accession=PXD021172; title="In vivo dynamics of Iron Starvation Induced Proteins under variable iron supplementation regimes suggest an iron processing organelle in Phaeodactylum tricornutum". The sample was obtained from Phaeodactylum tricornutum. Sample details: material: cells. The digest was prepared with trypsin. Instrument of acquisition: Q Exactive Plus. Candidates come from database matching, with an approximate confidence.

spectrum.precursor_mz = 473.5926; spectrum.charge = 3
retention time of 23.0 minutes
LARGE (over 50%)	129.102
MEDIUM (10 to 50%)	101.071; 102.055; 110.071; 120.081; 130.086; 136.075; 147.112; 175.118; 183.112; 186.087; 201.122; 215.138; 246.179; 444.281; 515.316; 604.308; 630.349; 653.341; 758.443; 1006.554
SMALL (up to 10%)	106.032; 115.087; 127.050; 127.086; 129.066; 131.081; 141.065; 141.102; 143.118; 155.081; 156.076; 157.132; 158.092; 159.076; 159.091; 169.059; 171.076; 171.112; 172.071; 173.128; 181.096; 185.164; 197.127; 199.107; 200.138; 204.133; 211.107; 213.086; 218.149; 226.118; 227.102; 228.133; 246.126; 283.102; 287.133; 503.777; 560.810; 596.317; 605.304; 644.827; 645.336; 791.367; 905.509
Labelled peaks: y1 at 147.11, y2 at 246.18, y4 at 444.28, y5 at 515.32, y6 at 630.35, y7 at 758.44, y8 at 905.51, y9 at 1006.55, y9(2+) at 503.78, y11(2+) at 596.32, y12(2+) at 653.34, b2 at 228.13, y1-H2O at 129.10, y1-NH3 at 130.09, y12-NH3(2+) at 644.83, b2-NH3 at 211.11, a2 at 200.14, internal GQT at 287.13, immonium Q at 101.07, immonium F at 120.08
Match: LNGQTFKDAPTVK (0.99)
Share of listed intensity explained: 50%
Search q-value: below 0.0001
Protein: Photosystem II CP47 reaction center protein (psbB, A0A6B9XNA4)
Organism: Phaeodactylum tricornutum
Residues whose order the peaks leave open: G3-Q4, P10-T11